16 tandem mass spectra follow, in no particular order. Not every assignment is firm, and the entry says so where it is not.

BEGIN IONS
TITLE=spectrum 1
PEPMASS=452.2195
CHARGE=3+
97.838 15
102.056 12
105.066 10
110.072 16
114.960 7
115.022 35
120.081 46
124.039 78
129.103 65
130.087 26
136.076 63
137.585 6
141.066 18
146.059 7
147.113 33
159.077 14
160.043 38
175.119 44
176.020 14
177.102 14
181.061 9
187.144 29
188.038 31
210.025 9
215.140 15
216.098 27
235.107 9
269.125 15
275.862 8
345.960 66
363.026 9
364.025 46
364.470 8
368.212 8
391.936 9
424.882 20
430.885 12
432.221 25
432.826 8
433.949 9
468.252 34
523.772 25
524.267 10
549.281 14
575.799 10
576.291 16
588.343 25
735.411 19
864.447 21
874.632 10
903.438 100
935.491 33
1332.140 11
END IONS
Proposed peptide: GM[Oxidation]SQAEFD[Carbamidomethyl]KLR
P(correct): 0.60
Not ruled out: GM[Oxidation]SQAEFDK[Carbamidomethyl]LR 0.15; another sequence or form 0.25
Fragment assignments for the leading candidate:
mz,ion
120.081,Imm-F
175.119,y1
468.252,y7^2+
935.491,y7
523.772,y8-17^2+
588.343,y4
864.447,y6
735.411,y5
141.066,b2-64
102.056,Imm-E
430.885,prec-64^3+
575.799,y9^2+
368.212,y5^2+

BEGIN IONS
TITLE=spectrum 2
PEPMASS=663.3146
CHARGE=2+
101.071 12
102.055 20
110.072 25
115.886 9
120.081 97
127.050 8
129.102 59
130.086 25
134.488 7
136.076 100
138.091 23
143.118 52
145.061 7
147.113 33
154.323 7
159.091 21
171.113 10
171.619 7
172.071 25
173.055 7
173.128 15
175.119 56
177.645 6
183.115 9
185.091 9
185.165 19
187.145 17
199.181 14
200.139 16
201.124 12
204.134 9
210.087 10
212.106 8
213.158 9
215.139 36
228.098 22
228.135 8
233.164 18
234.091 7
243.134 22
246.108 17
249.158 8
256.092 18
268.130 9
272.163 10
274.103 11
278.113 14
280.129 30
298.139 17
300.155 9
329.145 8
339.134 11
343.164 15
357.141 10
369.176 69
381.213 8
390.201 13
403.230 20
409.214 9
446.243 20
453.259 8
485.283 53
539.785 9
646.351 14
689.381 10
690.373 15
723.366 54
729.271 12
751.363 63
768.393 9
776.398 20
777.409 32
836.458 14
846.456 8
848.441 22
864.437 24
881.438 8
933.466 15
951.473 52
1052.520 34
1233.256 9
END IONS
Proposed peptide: DGTTS[Formyl]LGGLDFSK
P(correct): 0.65
Not ruled out: DGTTSLGGLDFS[Formyl]K 0.15; another sequence or form 0.20
Fragment assignments for the leading candidate:
mz,ion
120.081,Imm-F
129.102,y1-18
723.366,y7
951.473,y9
1052.520,y10
147.113,y1
130.086,y1-17
256.092,b3-18
246.108,a3
343.164,int. S[Formyl]LGG
933.466,y9-18
836.458,y8
274.103,b3
357.141,b4-18
381.213,y3
228.135,int. LGG
173.055,b2
145.061,a2

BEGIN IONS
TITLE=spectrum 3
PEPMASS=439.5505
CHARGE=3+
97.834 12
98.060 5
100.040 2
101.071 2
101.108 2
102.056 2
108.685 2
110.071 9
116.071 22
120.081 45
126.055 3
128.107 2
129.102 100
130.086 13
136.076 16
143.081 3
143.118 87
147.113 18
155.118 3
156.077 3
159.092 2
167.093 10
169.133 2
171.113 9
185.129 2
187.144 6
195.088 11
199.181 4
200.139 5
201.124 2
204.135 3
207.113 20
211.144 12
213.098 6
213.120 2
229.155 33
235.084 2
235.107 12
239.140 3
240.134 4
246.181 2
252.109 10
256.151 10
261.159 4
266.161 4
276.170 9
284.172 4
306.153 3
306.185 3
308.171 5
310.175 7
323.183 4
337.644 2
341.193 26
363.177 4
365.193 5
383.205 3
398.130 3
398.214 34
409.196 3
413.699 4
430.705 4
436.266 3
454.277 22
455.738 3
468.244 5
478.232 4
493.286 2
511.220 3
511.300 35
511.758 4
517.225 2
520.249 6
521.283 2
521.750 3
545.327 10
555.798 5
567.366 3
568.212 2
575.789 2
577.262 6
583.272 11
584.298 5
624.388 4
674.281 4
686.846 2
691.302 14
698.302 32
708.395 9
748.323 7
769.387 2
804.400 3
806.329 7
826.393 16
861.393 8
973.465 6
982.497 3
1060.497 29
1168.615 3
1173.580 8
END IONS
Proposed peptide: [Formyl]-LETGVYYTGTGK
P(correct): 0.15
Not ruled out: LETGVYYTGT[Formyl]GK 0.15; LETGVYYT[Formyl]GTGK 0.05; another sequence or form 0.65
Fragment assignments for the leading candidate:
mz,ion
129.102,y1-18
147.113,y1
136.076,Imm-Y
130.086,y1-17
204.135,y2
101.108,Imm-K
102.056,Imm-E

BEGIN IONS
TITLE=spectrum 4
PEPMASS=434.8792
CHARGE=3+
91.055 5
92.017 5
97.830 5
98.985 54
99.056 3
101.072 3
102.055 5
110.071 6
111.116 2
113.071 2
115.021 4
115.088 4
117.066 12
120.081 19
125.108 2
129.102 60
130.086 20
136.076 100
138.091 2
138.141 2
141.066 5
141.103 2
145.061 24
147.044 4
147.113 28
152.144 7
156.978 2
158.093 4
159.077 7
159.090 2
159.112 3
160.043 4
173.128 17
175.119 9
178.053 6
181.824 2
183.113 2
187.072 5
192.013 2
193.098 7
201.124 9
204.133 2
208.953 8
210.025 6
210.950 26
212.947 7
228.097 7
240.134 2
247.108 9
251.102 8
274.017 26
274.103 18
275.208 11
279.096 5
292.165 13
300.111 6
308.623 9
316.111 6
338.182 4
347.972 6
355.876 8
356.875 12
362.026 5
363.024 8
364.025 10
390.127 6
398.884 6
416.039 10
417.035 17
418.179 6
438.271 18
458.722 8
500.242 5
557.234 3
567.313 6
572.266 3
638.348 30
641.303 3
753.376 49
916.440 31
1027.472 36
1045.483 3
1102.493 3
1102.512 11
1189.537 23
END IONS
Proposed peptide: LSGT[Formyl]YDAEYKK
P(correct): 0.90
Not ruled out: none
Elemental formula: C58H87N13O21
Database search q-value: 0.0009
Fragment assignments:
mz,ion
136.076,Imm-Y
129.102,y1-18
753.376,y6
1027.472,y8-18
916.440,y7
638.348,y5
147.113,y1
145.061,int. SG
1189.537,y10
130.086,y1-17
438.271,y3
274.103,int. SGT[Formyl]
173.128,a2
292.165,int. YK
117.066,int. SG-28
1102.512,y9
275.208,y2
201.124,b2
251.102,int. YD-28
458.722,y7^2+
159.077,int. GT[Formyl]-28
567.313,y4
316.111,int. DAE
187.072,int. GT[Formyl]
102.055,Imm-E
279.096,int. YD
1045.483,y8
240.134,b3-18
183.113,b2-18

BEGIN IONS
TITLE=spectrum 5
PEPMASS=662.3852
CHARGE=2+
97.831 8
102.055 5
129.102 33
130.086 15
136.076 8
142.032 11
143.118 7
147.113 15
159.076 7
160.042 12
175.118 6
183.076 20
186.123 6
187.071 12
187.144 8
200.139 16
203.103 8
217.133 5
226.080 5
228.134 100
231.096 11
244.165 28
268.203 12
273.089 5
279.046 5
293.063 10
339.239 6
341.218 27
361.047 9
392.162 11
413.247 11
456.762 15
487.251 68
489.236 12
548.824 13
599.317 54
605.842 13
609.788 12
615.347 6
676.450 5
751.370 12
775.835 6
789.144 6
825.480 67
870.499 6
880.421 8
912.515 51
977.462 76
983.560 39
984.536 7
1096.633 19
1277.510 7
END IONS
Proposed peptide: INLASPLKPGE[Carbamidomethyl]K
P(correct): 0.70
Not ruled out: another sequence or form 0.30
Fragment assignments:
mz,ion
228.134,b2
487.251,y4
825.480,y7
912.515,y8
983.560,y9
129.102,y1-18
341.218,b3
1096.633,y10
200.139,a2
130.086,y1-17
147.113,y1
456.762,y8^2+
548.824,y10^2+
605.842,y11^2+
413.247,y7^2+
159.076,int. AS
615.347,y5
339.239,int. PLK

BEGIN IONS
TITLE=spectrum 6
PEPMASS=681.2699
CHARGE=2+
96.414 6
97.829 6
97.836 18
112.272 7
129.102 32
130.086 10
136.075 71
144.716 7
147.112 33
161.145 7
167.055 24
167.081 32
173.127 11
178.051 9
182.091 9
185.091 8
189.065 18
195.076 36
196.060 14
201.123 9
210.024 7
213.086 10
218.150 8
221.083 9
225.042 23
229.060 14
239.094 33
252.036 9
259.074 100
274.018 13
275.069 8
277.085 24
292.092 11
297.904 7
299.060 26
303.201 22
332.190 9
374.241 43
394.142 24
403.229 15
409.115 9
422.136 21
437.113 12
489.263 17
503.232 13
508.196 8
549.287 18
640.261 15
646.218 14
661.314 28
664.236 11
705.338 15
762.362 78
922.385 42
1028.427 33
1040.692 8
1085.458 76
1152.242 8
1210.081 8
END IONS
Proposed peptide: EM[Oxidation]YC[Carbamidomethyl]TD[Carbamidomethyl]DAGVK
P(correct): 0.70
Not ruled out: another sequence or form 0.30
Fragment assignments:
mz,ion
259.074,b2-18
762.362,y7
1085.458,y9
136.075,Imm-Y
374.241,y4
922.385,y8
147.112,y1
129.102,y1-18
661.314,y6
277.085,b2
303.201,y3
422.136,b3-18
489.263,y5
130.086,y1-17
213.086,b2-64

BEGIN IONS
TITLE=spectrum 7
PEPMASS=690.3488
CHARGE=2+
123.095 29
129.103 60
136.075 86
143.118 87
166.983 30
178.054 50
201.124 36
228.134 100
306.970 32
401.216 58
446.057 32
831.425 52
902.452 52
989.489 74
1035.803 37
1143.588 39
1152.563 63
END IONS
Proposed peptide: LNYSATS[Formyl]NNIVR
P(correct): 0.30
Not ruled out: LNYSAT[Formyl]SNNIVR 0.10; another sequence or form 0.60
Fragment assignments for the leading candidate:
mz,ion
228.134,b2
136.075,Imm-Y
989.489,y9
1152.563,y10
831.425,y7
902.452,y8

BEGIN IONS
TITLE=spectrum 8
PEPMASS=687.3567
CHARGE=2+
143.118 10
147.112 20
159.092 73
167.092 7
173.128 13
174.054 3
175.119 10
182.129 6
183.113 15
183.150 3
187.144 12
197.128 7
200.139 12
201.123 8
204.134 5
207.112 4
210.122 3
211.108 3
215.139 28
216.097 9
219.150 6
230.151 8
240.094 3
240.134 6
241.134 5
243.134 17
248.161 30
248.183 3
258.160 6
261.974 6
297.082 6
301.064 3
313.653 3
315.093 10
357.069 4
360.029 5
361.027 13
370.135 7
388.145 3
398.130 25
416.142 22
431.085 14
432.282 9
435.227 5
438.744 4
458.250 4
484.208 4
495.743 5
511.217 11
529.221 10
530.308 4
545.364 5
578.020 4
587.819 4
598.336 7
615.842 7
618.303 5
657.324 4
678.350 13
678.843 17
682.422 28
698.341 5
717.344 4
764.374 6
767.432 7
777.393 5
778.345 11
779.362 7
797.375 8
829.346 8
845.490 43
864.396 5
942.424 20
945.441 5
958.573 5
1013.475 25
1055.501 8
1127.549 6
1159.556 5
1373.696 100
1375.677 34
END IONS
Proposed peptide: [Formyl]-DGNTLYHLAITK
P(correct): 0.85
Not ruled out: another sequence or form 0.15
Elemental formula: C61H96N16O20
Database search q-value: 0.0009
Protein: Uncharacterized protein (BKM63_19670, A0A1J7C3A5)
Location: 404-415
Fragment assignments:
mz,ion
1373.696,prec
845.490,y7
248.161,y2
682.422,y6
1013.475,b9
398.130,b4-18
416.142,b4
147.112,y1
942.424,b8
678.843,prec-17^2+
678.350,prec-18^2+
511.217,b5-18
315.093,b3
529.221,b5
432.282,y4
230.151,y2-18
829.346,b7
615.842,y11^2+
297.082,b3-18
958.573,y8
545.364,y5
530.308,y9^2+
388.145,a4

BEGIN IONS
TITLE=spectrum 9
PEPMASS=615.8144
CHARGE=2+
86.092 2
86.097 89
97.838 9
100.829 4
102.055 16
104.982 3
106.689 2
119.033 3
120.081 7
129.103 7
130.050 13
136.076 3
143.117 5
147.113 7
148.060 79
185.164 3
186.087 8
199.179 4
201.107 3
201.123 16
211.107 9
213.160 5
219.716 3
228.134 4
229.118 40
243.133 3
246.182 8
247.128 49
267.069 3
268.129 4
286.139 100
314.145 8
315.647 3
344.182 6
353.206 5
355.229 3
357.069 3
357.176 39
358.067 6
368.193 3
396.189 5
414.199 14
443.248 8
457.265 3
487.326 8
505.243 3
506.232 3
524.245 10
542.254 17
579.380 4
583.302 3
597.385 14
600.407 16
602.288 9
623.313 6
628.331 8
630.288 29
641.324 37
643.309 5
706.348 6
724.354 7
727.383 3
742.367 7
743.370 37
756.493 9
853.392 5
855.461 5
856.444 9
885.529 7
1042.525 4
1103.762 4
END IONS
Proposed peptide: [Formyl]-TVGAGQVTEIVE
P(correct): 0.85
Not ruled out: another sequence or form 0.15
Elemental formula: C52H87N13O21
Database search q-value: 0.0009
Protein: Elongation factor Tu (tuf, A5FIJ9)
Location: 384-395
Fragment assignments:
mz,ion
286.139,b3
86.097,Imm-L/I
148.060,y1
247.128,y2
229.118,b2
357.176,b4
641.324,b7
542.254,b6
201.123,a2
102.055,a1
414.199,b5
130.050,b1
524.245,b6-18
211.107,b2-18
856.444,y8-18
314.145,int. GAGQ
443.248,int. VTEI
186.087,int. GQ
724.354,b8-18
742.367,b8
623.313,b7-18
344.182,int. TEI
213.160,int. IV
396.189,b5-18
268.129,b3-18
228.134,int. QV
185.164,int. IV-28
243.133,int. EI

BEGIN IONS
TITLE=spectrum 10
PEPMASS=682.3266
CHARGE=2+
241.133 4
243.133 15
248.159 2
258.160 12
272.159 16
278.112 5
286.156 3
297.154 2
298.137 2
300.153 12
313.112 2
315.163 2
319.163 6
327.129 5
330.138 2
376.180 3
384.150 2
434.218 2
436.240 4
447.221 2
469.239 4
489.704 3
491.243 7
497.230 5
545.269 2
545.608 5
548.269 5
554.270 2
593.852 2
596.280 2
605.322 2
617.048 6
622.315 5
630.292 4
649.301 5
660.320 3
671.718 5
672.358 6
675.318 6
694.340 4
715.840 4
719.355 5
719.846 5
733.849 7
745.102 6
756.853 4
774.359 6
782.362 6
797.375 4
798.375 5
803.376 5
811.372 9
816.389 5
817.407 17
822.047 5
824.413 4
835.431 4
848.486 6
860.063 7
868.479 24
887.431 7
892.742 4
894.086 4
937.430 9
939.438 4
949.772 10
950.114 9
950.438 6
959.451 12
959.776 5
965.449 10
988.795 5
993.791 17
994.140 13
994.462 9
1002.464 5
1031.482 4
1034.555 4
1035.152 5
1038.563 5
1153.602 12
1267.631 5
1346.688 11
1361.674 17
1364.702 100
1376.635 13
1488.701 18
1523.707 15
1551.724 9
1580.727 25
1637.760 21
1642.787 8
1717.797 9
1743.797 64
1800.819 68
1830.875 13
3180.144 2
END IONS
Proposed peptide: unassigned

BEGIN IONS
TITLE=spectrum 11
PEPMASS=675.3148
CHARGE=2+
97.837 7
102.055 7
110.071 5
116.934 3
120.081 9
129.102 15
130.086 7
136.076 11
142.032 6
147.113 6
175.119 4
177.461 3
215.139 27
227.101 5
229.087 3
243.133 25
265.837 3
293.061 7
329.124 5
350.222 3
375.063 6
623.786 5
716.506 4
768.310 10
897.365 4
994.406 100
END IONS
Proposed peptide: EILPEYD[Carbamidomethyl]EER
P(correct): 0.25
Not ruled out: EILPEYDE[Carbamidomethyl]ER 0.25; EILPEYDEE[Carbamidomethyl]R 0.25; another sequence or form 0.25
Fragment assignments for the leading candidate:
mz,ion
994.406,y7
215.139,a2
243.133,b2
136.076,Imm-Y
768.310,y5
102.055,a1
227.101,int. PE
175.119,y1
897.365,y6

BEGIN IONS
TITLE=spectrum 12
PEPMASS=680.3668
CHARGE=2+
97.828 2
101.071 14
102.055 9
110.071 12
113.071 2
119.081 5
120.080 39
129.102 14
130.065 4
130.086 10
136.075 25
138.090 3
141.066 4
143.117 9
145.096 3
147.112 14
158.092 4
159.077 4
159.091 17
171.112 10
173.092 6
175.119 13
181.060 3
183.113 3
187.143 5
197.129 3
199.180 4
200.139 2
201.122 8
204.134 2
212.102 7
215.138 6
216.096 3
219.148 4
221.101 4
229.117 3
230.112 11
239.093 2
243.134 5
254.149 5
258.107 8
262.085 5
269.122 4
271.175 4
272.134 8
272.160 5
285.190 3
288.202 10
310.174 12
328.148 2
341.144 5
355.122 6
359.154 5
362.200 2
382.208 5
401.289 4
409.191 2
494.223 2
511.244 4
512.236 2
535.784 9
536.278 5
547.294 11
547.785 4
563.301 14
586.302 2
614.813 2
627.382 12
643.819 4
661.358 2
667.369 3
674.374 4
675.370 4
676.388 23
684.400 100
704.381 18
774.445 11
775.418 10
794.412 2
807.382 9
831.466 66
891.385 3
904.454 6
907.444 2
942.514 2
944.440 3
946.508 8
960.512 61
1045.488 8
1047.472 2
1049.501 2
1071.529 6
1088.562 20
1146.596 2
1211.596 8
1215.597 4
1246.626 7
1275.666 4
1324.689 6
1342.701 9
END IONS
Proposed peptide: LGTQEFPE[Carbamidomethyl]ILR
P(correct): 0.75
Not ruled out: another sequence or form 0.25
Fragment assignments:
mz,ion
684.400,y5
831.466,y6
960.512,y7
120.080,Imm-F
1088.562,y8
101.071,Imm-Q
175.119,y1
230.112,int. TQ
171.112,b2
288.202,y2
535.784,y8-18^2+
143.117,a2
102.055,Imm-E
258.107,int. QE
1246.626,y10
212.102,int. TQ-18
1071.529,y8-17
254.149,b3-18
382.208,b4-18
536.278,y8-17^2+
359.154,int. TQE
272.160,b3
341.144,int. TQE-18
141.066,int. GT-18
159.077,int. GT
158.092,y1-17
271.175,y2-17
401.289,y3
511.244,b5-18
667.369,y5-17
512.236,b5-17
586.302,y9-18^2+
614.813,y10-18^2+

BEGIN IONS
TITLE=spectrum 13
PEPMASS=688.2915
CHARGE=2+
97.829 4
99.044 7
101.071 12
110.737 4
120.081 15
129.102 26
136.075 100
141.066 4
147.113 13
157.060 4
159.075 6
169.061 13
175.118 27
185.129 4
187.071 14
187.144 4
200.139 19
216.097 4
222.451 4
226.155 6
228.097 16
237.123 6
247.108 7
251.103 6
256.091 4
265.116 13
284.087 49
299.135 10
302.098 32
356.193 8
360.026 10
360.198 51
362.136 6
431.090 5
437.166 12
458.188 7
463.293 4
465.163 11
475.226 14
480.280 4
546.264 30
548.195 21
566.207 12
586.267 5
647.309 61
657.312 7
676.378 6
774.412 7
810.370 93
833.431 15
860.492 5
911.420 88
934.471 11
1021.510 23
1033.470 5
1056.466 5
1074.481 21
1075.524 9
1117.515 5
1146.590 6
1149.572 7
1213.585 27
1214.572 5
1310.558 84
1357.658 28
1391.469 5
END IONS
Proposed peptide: [Formyl]-GTDYTYTADGQR
P(correct): 0.85
Not ruled out: GT[Formyl]DYTYTADGQR 0.05
Elemental formula: C57H82N16O24
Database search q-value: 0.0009
Protein: SusC-like TonB-dependent receptor (Fjoh_0403, A5FMY7)
Location: 862-873
Fragment assignments for the leading candidate:
mz,ion
136.075,Imm-Y
810.370,y7
911.420,y8
647.309,y6
360.198,y3
284.087,b3-18
302.098,b3
546.264,y5
175.118,y1
548.195,b5-18
1074.481,y9
475.226,y4
187.071,b2
169.061,b2-18
265.116,int. YT
101.071,Imm-Q
566.207,b5
437.166,a4
465.163,b4
247.108,int. YT-18
237.123,int. YT-28
159.075,a2
1056.466,y9-18

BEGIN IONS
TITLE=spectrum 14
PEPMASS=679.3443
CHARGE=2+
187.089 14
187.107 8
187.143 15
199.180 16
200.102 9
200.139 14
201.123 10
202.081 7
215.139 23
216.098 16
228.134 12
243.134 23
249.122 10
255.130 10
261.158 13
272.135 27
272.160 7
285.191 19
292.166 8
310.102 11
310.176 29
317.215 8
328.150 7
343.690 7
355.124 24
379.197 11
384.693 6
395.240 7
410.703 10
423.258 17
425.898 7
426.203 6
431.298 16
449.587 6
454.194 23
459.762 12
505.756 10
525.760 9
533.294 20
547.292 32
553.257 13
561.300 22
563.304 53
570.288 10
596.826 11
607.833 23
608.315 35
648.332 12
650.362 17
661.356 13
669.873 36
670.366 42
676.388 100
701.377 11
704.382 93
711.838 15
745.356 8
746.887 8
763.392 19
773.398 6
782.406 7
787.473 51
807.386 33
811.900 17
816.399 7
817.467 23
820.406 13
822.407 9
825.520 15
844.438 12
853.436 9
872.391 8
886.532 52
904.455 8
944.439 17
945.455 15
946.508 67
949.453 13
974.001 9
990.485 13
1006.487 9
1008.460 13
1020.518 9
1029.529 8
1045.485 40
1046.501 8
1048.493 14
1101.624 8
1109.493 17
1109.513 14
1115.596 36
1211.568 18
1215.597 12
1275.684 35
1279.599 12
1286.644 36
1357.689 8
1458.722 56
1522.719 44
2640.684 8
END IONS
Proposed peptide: unassigned

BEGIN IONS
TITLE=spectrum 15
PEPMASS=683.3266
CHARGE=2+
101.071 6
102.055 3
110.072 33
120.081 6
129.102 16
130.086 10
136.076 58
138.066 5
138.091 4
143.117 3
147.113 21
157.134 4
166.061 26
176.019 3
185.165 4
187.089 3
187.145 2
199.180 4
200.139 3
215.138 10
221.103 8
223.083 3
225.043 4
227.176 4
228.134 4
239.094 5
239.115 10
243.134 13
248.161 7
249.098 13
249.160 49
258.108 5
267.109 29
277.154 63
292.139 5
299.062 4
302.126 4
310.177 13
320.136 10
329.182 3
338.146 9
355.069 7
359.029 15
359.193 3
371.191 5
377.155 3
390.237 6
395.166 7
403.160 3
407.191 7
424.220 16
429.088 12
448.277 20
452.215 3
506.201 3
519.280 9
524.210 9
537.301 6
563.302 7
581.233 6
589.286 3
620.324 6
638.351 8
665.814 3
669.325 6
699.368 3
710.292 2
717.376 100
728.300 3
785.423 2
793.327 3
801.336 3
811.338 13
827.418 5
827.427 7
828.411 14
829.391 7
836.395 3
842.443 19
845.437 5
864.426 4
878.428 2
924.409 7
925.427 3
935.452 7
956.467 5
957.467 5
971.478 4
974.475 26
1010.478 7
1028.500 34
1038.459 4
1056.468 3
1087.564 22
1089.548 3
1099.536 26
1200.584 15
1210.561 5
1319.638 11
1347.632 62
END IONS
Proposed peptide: [Formyl]-HTAGEGFTLNYK
P(correct): 0.85
Not ruled out: another sequence or form 0.15
Elemental formula: C61H88N16O20
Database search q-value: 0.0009
Protein: Putative metalloprotease (SAMN05444388_103210, A0A1M5KTU8)
Location: 83-94
Fragment assignments:
mz,ion
136.076,Imm-Y
1028.500,y9
110.072,Imm-H
267.109,b2
1099.536,y10
166.061,b1
147.113,y1
842.443,y7
129.102,y1-18
424.220,y3
1200.584,y11
249.098,b2-18
310.177,y2
811.338,b8-18
215.138,int. TL
320.136,b3-18
239.115,a2
130.086,y1-17
524.210,b5
338.146,b3
638.351,y5
407.191,y3-17
395.166,b4
924.409,b9-18
1010.478,y9-18
120.081,Imm-F
581.233,b6
537.301,y4
138.066,a1
258.108,int. AGE
971.478,y8
1038.459,b10-18
228.134,int. LN
102.055,Imm-E
377.155,b4-18
1056.468,b10
200.139,int. LN-28
506.201,b5-18
728.300,b7
329.182,int. TLN
785.423,y6
187.145,int. TL-28
710.292,b7-18

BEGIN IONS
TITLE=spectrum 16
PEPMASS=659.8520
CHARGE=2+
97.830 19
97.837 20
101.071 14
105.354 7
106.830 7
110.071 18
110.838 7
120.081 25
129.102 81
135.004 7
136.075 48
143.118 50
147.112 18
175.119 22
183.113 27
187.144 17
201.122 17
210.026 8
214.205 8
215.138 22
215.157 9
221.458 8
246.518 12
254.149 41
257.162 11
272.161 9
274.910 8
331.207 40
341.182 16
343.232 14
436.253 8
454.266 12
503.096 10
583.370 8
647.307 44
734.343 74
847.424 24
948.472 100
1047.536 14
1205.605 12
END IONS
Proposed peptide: ISAVTLSGSGD[Carbamidomethyl]VR
P(correct): 0.45
Not ruled out: another sequence or form 0.55
Fragment assignments:
mz,ion
948.472,y9
734.343,y7
647.307,y6
254.149,b3-18
183.113,b2-18
847.424,y8
175.119,y1
215.138,int. TL
187.144,int. TL-28
201.122,b2
1047.536,y10
1205.605,y12
454.266,b5-18
257.162,y2-17
272.161,b3

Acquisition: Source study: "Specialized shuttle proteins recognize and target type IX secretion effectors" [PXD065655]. The sample material stems from Flavobacterium johnsoniae. Digestion enzyme: trypsin. What were the spectra measured on? Q Exactive Plus. Charge deconvolution was applied to those fragments whose charge was readable.